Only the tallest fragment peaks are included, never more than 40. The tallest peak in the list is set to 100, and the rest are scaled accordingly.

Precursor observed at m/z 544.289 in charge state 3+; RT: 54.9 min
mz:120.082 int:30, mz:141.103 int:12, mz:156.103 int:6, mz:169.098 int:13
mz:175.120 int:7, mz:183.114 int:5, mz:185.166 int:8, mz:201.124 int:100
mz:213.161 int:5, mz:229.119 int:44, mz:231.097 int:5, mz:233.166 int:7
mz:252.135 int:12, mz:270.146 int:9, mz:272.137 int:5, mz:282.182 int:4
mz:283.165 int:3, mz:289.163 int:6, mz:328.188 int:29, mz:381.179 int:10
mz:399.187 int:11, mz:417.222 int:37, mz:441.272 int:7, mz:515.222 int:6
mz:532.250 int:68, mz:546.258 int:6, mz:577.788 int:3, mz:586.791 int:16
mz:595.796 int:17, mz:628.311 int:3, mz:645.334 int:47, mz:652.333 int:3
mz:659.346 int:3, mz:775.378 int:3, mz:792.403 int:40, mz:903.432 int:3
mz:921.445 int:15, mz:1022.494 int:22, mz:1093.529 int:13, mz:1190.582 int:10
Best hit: DIVLPATEFLDQNR (99%)
Mods: none
Molecular formula: C72H115N19O24
Monoisotopic mass: 1629.8362 Da
Explained intensity: 95%
Cleavages seen: 12 of 13
Protein: DCC-interacting protein 13-beta (APPL2, Q8NEU8)
Location: 453-466
Organism: Homo sapiens
Neutral mass: 1629.845 Da
Order not fixed by the main ion series: D1-I2
Ion assignments: {"175.120": "y1", "289.163": "y2", "417.222": "y3", "532.250": "y4", "645.334": "y5", "792.403": "y6", "921.445": "y7", "1022.494": "y8", "1093.529": "y9", "1190.582": "y10", "595.796": "y10++", "652.333": "y11++", "229.119": "b2", "328.188": "b3", "441.272": "b4", "272.137": "y2-NH3", "515.222": "y4-NH3", "628.311": "y5-NH3", "775.378": "y6-NH3", "903.432": "y7-H2O", "586.791": "y10-H2O++", "201.124": "a2", "141.103": "internal PA-CO", "169.098": "internal PA", "185.166": "internal IV-CO", "213.161": "internal IV", "231.097": "internal TE", "252.135": "internal PAT-H2O", "270.146": "internal PAT", "282.182": "internal LPA", "399.187": "internal PATE", "546.258": "internal PATEF", "659.346": "internal PATEFL", "120.082": "imm F"}

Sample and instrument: Biological source: Homo sapiens. Fragmentation: HCD.